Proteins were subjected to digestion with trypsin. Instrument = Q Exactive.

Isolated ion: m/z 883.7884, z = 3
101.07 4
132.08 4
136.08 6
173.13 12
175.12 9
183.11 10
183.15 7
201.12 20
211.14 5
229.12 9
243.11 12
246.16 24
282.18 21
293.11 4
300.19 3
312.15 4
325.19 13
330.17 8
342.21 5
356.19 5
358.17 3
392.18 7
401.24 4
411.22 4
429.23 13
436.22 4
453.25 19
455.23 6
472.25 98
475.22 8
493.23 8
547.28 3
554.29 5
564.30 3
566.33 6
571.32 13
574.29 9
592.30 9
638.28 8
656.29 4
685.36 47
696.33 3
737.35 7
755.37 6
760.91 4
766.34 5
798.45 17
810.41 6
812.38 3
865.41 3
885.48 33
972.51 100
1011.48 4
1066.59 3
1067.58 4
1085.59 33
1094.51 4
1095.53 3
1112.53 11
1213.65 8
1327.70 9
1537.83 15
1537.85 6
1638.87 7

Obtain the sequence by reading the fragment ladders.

With a charge of 3+, the precursor at m/z 883.7884 amounts to 2648.343 Da as a neutral molecule.

y ladder, starting at 19.018 for water plus a proton, read from the C-terminus:
y1 175.12: +156.10 = R
y2 246.16: +71.04 = A
y4 472.25: +226.09 = a gap, perhaps E + P
y5 571.32: +99.07 = V
y6 685.36: +114.04 = N
y7 798.45: +113.09 = L/I
y8 885.48: +87.03 = S
y9 972.51: +87.03 = S
y10 1085.59: +113.08 = L/I
y11 1213.65: +128.06 = Q
y12 1327.70: +114.05 = N
y14 1537.83: +210.13 = a gap, perhaps L/I + P
y15 1638.87: +101.04 = T
The whole peptide (MH+) lies 1010.48 above the last y ion, matching a gap, left open

The b ions, taken from the N-terminus, build up from a proton (1.007):
b2 201.12: +200.11 = a gap, perhaps L/I + S, or T + V
b3 300.19: +99.07 = V
b4 429.23: +129.04 = E
b5 592.30: +163.07 = Y
b6 755.37: +163.07 = Y
b7 812.38: +57.01 = G
b9 1011.48: +199.10 = a gap, perhaps A + Q
b10 1112.53: +101.05 = T

Partial sequence: [200.11]VEYYG[199.10]T[210.13]NQLSSLNV[226.09]AR. Any L could be I.

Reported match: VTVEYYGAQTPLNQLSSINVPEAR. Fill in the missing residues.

200.11 = VT (calculated 200.116)
199.10 = AQ (calculated 199.096)
210.13 = PL (calculated 210.137)
226.09 = PE (calculated 226.095)
Whole peptide: calculated 2648.345 Da, measured 2648.343.

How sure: 0.99
Fragment annotation: 101.07: imm Q | 136.08: imm Y | 173.13: a(2) | 175.12: y(1) | 183.11: b(2)-H2O | 183.15: PL-CO internal | 201.12: b(2) | 211.14: PL internal | 229.12: VE internal | 243.11: NQ internal | 246.16: y(2) | 282.18: b(3)-H2O | 293.11: EY internal | 300.19: b(3) | 312.15: TVE-H2O internal | 325.19: PLN internal | 330.17: TVE internal | 356.19: LNQ internal | 358.17: y(3)-NH3 | 392.18: VEY internal | 401.24: a(4) | 411.22: b(4)-H2O | 429.23: b(4) | 453.25: PLNQ internal | 455.23: y(4)-NH3 | 472.25: y(4) | 493.23: TVEY internal | 554.29: y(5)-NH3 | 564.30: a(5) | 566.33: PLNQL internal | 571.32: y(5) | 574.29: b(5)-H2O | 592.30: b(5) | 685.36: y(6) | 737.35: b(6)-H2O | 755.37: b(6) | 760.91: y(14)-NH3^2+ | 798.45: y(7) | 812.38: b(7) | 865.41: b(8)-H2O | 885.48: y(8) | 972.51: y(9) | 1011.48: b(9) | 1067.58: y(10)-H2O | 1085.59: y(10) | 1094.51: b(10)-H2O | 1112.53: b(10) | 1213.65: y(11) | 1327.70: y(12) | 1537.83: y(14) | 1638.87: y(15)